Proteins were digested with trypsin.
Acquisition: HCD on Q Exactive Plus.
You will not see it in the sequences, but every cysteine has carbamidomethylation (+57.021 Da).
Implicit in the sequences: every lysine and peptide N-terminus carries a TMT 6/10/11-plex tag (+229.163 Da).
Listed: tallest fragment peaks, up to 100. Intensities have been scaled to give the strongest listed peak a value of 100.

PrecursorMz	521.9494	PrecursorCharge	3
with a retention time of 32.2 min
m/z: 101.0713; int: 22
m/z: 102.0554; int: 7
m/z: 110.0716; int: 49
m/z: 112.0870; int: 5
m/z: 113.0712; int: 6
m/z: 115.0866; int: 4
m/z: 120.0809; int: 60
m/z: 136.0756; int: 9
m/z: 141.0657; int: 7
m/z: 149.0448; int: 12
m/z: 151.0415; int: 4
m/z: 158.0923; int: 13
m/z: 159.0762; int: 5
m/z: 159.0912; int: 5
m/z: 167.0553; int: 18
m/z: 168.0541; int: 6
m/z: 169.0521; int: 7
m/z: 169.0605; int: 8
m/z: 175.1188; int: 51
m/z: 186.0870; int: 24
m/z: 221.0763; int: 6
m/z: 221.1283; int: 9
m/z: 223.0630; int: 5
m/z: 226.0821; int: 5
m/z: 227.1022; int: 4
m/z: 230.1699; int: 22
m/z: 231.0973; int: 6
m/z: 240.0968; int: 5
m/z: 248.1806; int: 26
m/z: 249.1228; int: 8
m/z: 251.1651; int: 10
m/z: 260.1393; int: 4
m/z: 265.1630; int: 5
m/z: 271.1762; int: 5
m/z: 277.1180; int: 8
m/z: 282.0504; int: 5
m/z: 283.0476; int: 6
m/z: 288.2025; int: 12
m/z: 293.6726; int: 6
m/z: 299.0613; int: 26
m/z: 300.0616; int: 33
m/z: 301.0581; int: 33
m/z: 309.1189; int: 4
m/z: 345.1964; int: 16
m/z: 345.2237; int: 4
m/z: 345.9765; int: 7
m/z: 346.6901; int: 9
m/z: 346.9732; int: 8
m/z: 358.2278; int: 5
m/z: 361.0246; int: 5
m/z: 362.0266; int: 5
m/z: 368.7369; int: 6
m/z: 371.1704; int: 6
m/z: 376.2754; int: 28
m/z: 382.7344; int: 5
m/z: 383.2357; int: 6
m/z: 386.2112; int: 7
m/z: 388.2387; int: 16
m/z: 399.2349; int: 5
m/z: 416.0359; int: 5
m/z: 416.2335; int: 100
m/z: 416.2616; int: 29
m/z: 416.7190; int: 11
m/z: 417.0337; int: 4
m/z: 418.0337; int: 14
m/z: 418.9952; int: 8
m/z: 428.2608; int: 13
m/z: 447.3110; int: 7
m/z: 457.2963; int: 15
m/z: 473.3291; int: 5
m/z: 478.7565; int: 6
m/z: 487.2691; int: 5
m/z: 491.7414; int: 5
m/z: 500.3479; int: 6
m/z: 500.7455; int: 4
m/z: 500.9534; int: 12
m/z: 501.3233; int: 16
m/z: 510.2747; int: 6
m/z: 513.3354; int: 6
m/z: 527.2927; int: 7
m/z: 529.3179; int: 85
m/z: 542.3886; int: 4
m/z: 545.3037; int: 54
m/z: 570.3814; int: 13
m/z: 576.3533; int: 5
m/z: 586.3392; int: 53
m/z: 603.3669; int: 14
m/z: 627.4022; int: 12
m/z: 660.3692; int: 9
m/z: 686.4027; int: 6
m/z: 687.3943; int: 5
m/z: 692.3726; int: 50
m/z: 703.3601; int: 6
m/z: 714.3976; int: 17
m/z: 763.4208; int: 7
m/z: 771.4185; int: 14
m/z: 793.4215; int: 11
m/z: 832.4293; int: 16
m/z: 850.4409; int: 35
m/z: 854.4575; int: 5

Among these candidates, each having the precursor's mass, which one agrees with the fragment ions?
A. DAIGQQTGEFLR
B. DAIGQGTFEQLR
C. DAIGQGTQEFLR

Choose B, DAIGQGTFEQLR. How many b and y ions does each candidate match? 8 for A, 14 for B and 12 for C.

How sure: 0.99
Annotated peaks:
| m/z | ion |
|---|---|
| 101.0713 | imm(Q) |
| 102.0554 | imm(E) |
| 112.0870 | imm(R-NH3) |
| 120.0809 | imm(F) |
| 141.0657 | int. GT-H2O |
| 158.0923 | y1-NH3 |
| 159.0762 | int. GT |
| 175.1188 | y1 |
| 186.0870 | int. GQ |
| 221.1283 | int. TF-CO |
| 230.1699 | whole tag |
| 249.1228 | int. TF |
| 271.1762 | y2-NH3 |
| 277.1180 | int. FE |
| 288.2025 | y2 |
| 345.1964 | b1 |
| 346.6901 | y5^2+ |
| 388.2387 | a2 |
| 399.2349 | y3-NH3 |
| 416.2335 | b2 |
| 416.2616 | y3 |
| 416.7190 | y7-H2O^2+ |
| 501.3233 | a3 |
| 527.2927 | y4-H2O |
| 529.3179 | b3 |
| 545.3037 | y4 |
| 586.3392 | b4 |
| 686.4027 | a5 |
| 692.3726 | y5 |
| 714.3976 | b5 |
| 771.4185 | b6 |
| 793.4215 | y6 |
| 832.4293 | y7-H2O |
| 850.4409 | y7 |
| 854.4575 | b7-H2O |